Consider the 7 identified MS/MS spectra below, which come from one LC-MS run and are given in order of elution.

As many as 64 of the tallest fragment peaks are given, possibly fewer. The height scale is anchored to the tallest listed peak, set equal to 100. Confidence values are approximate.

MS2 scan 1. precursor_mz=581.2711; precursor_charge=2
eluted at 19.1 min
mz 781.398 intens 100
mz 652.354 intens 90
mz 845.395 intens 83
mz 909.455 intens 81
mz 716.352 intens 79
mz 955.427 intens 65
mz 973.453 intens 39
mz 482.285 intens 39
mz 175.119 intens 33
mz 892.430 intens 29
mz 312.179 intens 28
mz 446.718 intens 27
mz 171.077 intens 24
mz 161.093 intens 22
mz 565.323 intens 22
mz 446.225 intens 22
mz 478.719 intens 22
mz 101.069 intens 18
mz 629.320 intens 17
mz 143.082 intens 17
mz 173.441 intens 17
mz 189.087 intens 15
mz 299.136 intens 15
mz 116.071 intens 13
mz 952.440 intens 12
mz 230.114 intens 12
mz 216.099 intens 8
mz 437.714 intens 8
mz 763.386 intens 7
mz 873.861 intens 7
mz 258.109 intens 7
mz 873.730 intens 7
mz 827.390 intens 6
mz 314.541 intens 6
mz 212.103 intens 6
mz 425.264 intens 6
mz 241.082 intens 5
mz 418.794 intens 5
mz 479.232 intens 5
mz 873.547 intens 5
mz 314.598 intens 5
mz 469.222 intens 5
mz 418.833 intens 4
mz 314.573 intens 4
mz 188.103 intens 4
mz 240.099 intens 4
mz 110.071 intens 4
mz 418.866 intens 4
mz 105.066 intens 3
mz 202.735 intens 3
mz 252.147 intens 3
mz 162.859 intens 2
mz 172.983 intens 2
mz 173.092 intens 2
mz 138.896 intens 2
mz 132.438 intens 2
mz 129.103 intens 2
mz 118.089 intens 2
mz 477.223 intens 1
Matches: {"STQESM[Oxidation]GLHR": "99%"}
Labelled peaks: 110.071 (H immonium) | 161.093 (a2) | 171.077 (b2-H2O) | 175.119 (y1) | 189.087 (b2) | 212.103 (internal TQ-H2O) | 230.114 (internal TQ) | 240.099 (internal QE-H2O) | 258.109 (internal QE) | 299.136 (b3-H2O) | 312.179 (y2) | 425.264 (y3) | 478.719 (y8-NH3(2+)) | 482.285 (y4) | 565.323 (y5-CH4SO) | 629.320 (y5) | 652.354 (y6-CH4SO) | 716.352 (y6) | 781.398 (y7-CH4SO) | 827.390 (y7-H2O) | 845.395 (y7) | 909.455 (y8-CH4SO) | 973.453 (y8)

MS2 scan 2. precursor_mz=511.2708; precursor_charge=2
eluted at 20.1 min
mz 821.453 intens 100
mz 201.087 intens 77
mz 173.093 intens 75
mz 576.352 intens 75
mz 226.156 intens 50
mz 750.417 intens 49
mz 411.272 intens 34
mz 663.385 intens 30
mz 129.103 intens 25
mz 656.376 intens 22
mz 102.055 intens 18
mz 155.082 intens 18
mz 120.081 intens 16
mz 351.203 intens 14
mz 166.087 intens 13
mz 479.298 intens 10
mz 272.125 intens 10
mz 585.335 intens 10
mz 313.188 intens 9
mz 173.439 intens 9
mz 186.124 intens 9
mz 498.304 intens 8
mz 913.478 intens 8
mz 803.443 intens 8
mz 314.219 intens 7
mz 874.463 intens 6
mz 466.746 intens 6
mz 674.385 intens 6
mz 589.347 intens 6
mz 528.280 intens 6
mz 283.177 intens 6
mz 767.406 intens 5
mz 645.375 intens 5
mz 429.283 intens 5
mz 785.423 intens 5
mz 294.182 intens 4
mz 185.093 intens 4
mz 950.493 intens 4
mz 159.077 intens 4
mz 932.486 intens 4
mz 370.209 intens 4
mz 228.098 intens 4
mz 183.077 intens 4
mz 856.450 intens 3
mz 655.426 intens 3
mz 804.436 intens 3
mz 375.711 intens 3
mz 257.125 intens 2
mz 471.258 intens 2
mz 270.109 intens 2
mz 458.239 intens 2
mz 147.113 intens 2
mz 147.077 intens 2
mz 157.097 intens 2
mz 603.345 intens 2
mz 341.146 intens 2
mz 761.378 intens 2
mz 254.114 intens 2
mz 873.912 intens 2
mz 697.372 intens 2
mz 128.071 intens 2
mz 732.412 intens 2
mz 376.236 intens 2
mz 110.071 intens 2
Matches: {"AEASSPKGKF": "99%"}
Labelled peaks: 102.055 (E immonium) | 120.081 (F immonium) | 157.097 (internal SP-CO) | 159.077 (internal AS) | 166.087 (y1) | 173.093 (a2) | 183.077 (b2-H2O) | 185.093 (internal SP) | 186.124 (internal KG) | 201.087 (b2) | 226.156 (internal PK) | 254.114 (b3-H2O) | 272.125 (b3) | 283.177 (internal PKG) | 294.182 (y2) | 313.188 (internal SPK) | 314.219 (internal KGK) | 341.146 (b4-H2O) | 351.203 (y3) | 370.209 (internal SPKG) | 375.711 (y7(2+)) | 411.272 (internal PKGK) | 466.746 (y9-H2O(2+)) | 479.298 (y4) | 576.352 (y5) | 645.375 (y6-H2O) | 663.385 (y6) | 732.412 (y7-H2O) | 750.417 (y7) | 803.443 (y8-H2O) | 821.453 (y8) | 856.450 (b9) | 932.486 (y9-H2O) | 950.493 (y9)

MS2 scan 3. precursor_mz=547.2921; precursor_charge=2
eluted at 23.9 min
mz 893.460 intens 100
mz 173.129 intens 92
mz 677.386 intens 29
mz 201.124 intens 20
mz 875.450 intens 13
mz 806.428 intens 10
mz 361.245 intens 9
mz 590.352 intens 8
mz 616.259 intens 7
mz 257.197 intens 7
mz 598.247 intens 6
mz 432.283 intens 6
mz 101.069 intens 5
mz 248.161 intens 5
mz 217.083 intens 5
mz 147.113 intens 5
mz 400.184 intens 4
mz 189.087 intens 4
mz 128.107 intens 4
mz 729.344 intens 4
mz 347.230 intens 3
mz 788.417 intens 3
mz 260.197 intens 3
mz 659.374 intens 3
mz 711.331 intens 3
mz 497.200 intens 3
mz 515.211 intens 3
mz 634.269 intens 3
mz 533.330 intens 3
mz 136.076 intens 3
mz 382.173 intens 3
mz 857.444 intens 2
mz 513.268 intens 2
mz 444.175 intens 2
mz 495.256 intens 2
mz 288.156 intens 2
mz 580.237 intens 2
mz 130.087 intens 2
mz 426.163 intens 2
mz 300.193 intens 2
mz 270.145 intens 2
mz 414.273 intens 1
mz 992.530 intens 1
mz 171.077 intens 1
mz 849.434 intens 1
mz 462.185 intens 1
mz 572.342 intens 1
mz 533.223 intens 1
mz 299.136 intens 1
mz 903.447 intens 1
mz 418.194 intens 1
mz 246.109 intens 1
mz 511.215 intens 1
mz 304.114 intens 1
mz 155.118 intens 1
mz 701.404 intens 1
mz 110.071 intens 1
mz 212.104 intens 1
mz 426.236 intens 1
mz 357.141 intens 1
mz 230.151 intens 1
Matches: {"TVSESGTATLK": "99%"}
Labelled peaks: 130.087 (y1-NH3) | 147.113 (y1) | 173.129 (a2) | 189.087 (internal SE-CO) | 201.124 (b2) | 217.083 (internal SE) | 246.109 (internal SGT) | 260.197 (y2) | 270.145 (b3-H2O) | 288.156 (b3) | 304.114 (internal SES) | 361.245 (y3) | 414.273 (y4-H2O) | 432.283 (y4) | 533.330 (y5) | 572.342 (y6-H2O) | 590.352 (y6) | 659.374 (y7-H2O) | 677.386 (y7) | 788.417 (y8-H2O) | 806.428 (y8) | 875.450 (y9-H2O) | 893.460 (y9) | 992.530 (y10)

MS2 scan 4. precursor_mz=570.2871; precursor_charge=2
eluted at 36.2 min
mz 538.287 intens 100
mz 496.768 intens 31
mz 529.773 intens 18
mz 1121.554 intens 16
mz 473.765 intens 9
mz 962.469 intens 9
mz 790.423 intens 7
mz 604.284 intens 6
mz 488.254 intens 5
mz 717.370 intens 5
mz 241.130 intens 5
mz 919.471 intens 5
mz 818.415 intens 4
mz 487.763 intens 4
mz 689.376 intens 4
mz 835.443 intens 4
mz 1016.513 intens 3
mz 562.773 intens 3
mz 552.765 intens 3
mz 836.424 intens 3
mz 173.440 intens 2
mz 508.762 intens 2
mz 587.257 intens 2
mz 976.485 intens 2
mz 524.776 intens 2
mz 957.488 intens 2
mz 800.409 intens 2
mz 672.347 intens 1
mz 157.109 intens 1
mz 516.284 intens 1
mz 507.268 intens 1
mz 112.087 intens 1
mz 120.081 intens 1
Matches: {"REFGNLTRM[Oxidation]": "90%"}
Labelled peaks: 112.087 (R-NH3 immonium) | 120.081 (F immonium) | 487.763 (b8(2+)) | 538.287 (prec-CH4SO(2+)) | 587.257 (b5-NH3) | 604.284 (b5) | 689.376 (a6) | 717.370 (b6) | 790.423 (a7) | 800.409 (b7-H2O) | 818.415 (b7) | 836.424 (y7-H2O) | 957.488 (b8-NH3)

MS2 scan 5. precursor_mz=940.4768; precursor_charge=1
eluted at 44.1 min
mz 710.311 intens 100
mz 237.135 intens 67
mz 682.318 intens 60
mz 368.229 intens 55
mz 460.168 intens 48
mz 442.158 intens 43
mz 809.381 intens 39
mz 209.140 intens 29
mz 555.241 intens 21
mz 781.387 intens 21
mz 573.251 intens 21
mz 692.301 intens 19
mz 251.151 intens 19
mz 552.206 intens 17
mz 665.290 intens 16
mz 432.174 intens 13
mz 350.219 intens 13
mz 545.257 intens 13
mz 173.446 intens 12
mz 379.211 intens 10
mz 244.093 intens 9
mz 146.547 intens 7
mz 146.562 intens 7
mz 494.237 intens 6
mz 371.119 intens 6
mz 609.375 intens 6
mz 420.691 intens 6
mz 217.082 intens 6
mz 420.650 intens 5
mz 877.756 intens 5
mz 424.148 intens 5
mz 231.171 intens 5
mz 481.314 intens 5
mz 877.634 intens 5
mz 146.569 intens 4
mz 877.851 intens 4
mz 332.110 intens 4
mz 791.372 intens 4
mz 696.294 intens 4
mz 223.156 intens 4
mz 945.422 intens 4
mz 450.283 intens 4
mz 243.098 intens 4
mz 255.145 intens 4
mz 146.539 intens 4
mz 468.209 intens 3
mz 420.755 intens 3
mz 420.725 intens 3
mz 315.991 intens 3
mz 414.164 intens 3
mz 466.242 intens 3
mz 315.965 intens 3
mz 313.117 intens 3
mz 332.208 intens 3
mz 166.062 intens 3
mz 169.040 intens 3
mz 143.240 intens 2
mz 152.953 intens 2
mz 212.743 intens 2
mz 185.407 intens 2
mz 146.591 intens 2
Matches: {"SEDGAIHVI": "99%"}
Labelled peaks: 209.140 (internal HV-CO) | 217.082 (b2) | 223.156 (internal IH-CO) | 231.171 (y2) | 237.135 (internal HV) | 244.093 (internal DGA) | 251.151 (internal IH) | 332.110 (b3) | 350.219 (y3-H2O) | 368.229 (y3) | 371.119 (b4-H2O) | 379.211 (internal GAIH) | 432.174 (a5) | 442.158 (b5-H2O) | 460.168 (b5) | 481.314 (y4) | 545.257 (a6) | 555.241 (b6-H2O) | 573.251 (b6) | 609.375 (y6) | 682.318 (a7) | 692.301 (b7-H2O) | 710.311 (b7) | 781.387 (a8) | 791.372 (b8-H2O) | 809.381 (b8)

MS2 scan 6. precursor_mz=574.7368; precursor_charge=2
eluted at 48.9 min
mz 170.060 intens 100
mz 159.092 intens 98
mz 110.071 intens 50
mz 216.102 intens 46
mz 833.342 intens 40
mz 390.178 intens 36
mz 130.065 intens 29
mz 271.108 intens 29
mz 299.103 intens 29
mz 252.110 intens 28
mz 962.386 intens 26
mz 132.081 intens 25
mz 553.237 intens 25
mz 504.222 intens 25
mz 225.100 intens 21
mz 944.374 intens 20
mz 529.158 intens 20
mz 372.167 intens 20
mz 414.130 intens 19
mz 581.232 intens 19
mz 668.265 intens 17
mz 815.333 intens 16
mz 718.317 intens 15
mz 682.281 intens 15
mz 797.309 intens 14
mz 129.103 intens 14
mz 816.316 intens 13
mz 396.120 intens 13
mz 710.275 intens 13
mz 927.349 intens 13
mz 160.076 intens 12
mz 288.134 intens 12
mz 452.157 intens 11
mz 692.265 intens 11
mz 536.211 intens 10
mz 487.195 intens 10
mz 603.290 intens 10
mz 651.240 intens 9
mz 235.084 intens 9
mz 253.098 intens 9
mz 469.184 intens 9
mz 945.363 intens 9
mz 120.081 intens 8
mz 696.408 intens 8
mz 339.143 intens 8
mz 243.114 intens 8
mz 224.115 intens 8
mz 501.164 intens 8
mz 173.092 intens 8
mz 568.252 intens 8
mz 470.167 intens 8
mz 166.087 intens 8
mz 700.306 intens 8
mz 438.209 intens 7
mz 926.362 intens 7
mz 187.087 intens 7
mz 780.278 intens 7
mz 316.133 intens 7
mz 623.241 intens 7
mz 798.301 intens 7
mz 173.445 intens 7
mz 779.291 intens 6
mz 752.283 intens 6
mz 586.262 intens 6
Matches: {"WEDDVNHSF": "99%"}
Labelled peaks: 110.071 (H immonium) | 120.081 (F immonium) | 159.092 (W immonium) | 166.087 (y1) | 288.134 (a2) | 316.133 (b2) | 339.143 (internal NHS) | 372.167 (y3-H2O) | 390.178 (y3) | 438.209 (internal VNHS) | 487.195 (y4-NH3) | 504.222 (y4) | 586.262 (y5-NH3) | 603.290 (y5) | 700.306 (y6-H2O) | 718.317 (y6) | 815.333 (y7-H2O) | 816.316 (y7-NH3) | 833.342 (y7) | 944.374 (y8-H2O) | 945.363 (y8-NH3) | 962.386 (y8)

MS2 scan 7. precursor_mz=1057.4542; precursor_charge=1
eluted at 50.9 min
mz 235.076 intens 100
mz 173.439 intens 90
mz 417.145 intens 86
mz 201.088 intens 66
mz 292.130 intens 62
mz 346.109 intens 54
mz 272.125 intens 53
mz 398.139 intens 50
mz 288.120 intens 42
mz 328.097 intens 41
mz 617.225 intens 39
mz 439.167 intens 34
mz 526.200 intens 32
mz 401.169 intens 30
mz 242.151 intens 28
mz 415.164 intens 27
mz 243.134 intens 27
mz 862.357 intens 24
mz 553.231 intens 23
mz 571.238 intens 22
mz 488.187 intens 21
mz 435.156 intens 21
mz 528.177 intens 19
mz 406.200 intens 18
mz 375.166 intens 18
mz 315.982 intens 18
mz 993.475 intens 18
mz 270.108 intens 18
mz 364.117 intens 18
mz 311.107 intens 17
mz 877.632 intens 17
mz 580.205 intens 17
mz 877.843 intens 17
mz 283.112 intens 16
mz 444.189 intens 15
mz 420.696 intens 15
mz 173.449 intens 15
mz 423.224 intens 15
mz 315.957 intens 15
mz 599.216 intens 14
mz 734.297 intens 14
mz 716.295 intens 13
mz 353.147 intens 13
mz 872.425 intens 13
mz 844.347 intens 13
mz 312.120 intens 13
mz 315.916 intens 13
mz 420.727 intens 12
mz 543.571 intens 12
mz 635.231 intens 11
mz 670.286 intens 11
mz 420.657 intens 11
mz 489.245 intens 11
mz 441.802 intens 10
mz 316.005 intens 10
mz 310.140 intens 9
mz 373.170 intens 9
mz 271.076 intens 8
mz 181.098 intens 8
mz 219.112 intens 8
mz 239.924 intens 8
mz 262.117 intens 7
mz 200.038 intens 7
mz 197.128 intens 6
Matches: {"AEAESM[Oxidation]YQI": "99%"}
Labelled peaks: 201.088 (b2) | 242.151 (y2-H2O) | 272.125 (b3) | 373.170 (a4) | 401.169 (b4) | 423.224 (y3) | 553.231 (y4-NH3) | 571.238 (b6-CH4SO) | 617.225 (b6-H2O) | 635.231 (b6) | 734.297 (b7-CH4SO) | 862.357 (b8-CH4SO)

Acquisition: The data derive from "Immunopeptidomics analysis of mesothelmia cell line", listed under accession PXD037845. Sample organism: Homo sapiens. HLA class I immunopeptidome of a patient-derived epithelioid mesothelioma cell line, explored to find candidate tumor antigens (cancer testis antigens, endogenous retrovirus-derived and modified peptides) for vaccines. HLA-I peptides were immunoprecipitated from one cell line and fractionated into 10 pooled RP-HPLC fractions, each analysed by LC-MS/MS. Peptides analyzed as is, no protease digest. Mass spectrometer used: Orbitrap Fusion.